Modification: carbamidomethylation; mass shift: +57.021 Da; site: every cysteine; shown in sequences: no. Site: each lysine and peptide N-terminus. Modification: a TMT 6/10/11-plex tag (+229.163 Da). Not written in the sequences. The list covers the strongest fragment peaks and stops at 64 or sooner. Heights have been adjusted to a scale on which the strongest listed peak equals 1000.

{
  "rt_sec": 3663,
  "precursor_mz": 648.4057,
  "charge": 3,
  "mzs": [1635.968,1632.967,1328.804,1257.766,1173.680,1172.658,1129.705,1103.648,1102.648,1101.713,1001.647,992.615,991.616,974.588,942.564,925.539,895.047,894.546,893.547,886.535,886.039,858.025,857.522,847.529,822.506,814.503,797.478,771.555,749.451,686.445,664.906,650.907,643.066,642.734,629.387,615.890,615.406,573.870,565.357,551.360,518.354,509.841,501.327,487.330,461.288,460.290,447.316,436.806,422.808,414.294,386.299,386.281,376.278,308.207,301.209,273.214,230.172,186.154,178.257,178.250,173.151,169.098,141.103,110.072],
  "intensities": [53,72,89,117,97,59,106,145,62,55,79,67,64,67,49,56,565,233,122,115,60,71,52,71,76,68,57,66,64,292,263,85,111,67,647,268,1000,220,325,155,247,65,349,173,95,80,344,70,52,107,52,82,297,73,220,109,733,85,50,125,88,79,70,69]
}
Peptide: AIKTEQQAPAAK
Confidence: near certain
Calculated mass: 1942.1820 Da
Precursor error: +6.8 ppm
Matched intensity: 63%
Cleavages seen: 11 of 11
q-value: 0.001
From protein: Uncharacterized protein (Dhaf_0246, B8G0P5)
Position in protein: 2-13
Precursor neutral mass: 1942.195 Da
Stretches of unproven order: none
Fragment assignments: 141.103 int(AP-CO); 169.098 int(AP); 230.172 intact tag; 273.214 a1; 301.209 b1; 308.207 y4 2+; 376.278 y1; 386.281 b3 2+; 386.299 a2; 414.294 b2; 436.806 b4 2+; 447.316 y2; 501.327 b5 2+; 518.354 y3; 565.357 b6 2+; 615.406 y4; 629.387 b7 2+; 642.734 precursor-NH3 3+; 643.066 precursor-NH3 3+ M+1; 664.906 b8 2+; 686.445 y5; 771.555 b3; 797.478 y6-NH3; 814.503 y6; 925.539 y7-NH3; 942.564 y7; 1001.647 b5; 1101.713 a6; 1129.705 b6; 1172.658 y9; 1257.766 b7; 1328.804 b8

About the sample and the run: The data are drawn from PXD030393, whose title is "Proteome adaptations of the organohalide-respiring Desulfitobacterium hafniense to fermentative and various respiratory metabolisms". The origin of the sample is Desulfitobacterium hafniense DCB-2. Recorded for this sample: strain: DCB-2; material: cells; extract: OFF-Gel peptide fraction; fraction: 11. The digest was prepared with trypsin. Acquisition details: instrument Orbitrap Fusion Lumos, fragmentation HCD.